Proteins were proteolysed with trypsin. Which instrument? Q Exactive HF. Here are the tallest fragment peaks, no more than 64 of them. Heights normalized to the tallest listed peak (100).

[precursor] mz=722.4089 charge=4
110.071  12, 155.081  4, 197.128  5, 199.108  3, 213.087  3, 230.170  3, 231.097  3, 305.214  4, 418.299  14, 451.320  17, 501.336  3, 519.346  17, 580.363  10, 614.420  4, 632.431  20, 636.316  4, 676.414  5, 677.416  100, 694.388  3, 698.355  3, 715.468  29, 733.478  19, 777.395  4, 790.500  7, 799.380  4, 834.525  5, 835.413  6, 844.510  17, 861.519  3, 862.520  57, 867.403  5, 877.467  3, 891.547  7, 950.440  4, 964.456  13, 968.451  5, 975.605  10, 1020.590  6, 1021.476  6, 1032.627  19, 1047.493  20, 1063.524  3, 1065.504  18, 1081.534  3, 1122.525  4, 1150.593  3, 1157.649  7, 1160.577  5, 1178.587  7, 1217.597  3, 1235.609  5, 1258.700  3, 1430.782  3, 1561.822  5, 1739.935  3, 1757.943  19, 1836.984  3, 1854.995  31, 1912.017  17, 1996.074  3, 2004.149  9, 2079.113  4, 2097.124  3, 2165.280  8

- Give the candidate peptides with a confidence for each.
  [TMTpro]-ITLTEIGPPVMTATHETIPEK[TMTpro] (0.99)

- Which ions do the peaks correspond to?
  110.071 -> imm(H) | 155.081 -> internal GP | 197.128 -> internal PV | 213.087 -> internal TE-H2O | 231.097 -> internal TE | 305.214 -> cleaved tag | 418.299 -> b1 | 451.320 -> y1 | 501.336 -> b2-H2O | 519.346 -> b2 | 580.363 -> y2 | 614.420 -> b3-H2O | 632.431 -> b3 | 677.416 -> y3 | 715.468 -> b4-H2O | 733.478 -> b4 | 790.500 -> y4 | 834.525 -> a5 | 844.510 -> b5-H2O | 862.520 -> b5 | 891.547 -> y5 | 975.605 -> b6 | 1020.590 -> y6 | 1032.627 -> b7 | 1157.649 -> y7 | 1258.700 -> y8 | 1430.782 -> y10 | 1561.822 -> y11 | 1739.935 -> y13-H2O | 1757.943 -> y13 | 1836.984 -> y14-H2O | 1854.995 -> y14 | 1912.017 -> y15 | 1996.074 -> b16 | 2079.113 -> b17-H2O | 2097.124 -> b17

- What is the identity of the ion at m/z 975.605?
  The peak at m/z 975.605 comes from b6, that is, the first 6 residues (ITLTEI), charge 1+.

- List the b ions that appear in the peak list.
  b1, b2, b3, b4, b5, b6, b7, b16 and b17.

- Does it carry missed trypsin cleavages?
  The peptide contains none.

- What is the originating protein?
  Reticulon-1 (Rtn1, Q64548), residues 281 to 301.